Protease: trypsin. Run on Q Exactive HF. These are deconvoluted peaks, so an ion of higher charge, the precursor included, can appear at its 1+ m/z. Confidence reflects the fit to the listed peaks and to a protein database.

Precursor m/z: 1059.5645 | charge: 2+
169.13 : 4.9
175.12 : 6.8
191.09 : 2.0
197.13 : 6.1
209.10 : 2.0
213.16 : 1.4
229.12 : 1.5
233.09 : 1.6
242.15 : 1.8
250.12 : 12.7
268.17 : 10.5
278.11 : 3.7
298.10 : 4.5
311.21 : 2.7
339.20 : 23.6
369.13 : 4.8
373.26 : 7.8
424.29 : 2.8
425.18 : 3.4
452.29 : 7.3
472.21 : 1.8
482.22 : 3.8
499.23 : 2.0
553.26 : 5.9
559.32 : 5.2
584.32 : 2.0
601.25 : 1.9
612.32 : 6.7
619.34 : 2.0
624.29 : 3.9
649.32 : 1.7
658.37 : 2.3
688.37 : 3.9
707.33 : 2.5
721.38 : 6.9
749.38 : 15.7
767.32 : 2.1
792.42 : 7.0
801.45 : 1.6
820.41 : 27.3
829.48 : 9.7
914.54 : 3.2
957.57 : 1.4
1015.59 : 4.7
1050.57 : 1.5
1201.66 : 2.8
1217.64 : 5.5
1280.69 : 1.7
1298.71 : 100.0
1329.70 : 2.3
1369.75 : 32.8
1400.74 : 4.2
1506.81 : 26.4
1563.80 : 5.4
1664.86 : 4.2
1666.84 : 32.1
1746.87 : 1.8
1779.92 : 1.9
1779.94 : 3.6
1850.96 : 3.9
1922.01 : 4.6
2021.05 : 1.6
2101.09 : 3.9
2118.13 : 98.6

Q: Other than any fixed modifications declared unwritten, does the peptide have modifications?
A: Yep: carbamidomethylation on C6.

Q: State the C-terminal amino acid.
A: It is arginine (R).

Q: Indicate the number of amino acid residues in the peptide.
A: Number of residues: 19.

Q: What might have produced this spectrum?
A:
#1 PVAAIC[Carbamidomethyl]HAPWTLIEADVVR (confident)

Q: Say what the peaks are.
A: 175.12 -> y1, 373.26 -> y3, 559.32 -> y5, 688.37 -> y6, 801.45 -> y7, 914.54 -> y8, 1015.59 -> y9, 1201.66 -> y10, 1298.71 -> y11, 1369.75 -> y12, 1506.81 -> y13, 1666.84 -> y14, 1779.92 -> y15, 1850.96 -> y16, 1922.01 -> y17, 197.13 -> b2, 268.17 -> b3, 339.20 -> b4, 452.29 -> b5, 612.32 -> b6, 749.38 -> b7, 820.41 -> b8, 169.13 -> a2, 311.21 -> a4, 424.29 -> a5, 584.32 -> a6, 721.38 -> a7, 792.42 -> a8, 2118.13 -> precursor, 209.10 -> internal HA, 242.15 -> internal VAA, 298.10 -> internal C[Carbamidomethyl]H, 369.13 -> internal C[Carbamidomethyl]HA, 482.22 -> internal AIC[Carbamidomethyl]H

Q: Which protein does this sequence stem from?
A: Cysteine protease YraA (yraA1, A0ABY3YVX8), residues 101 to 119.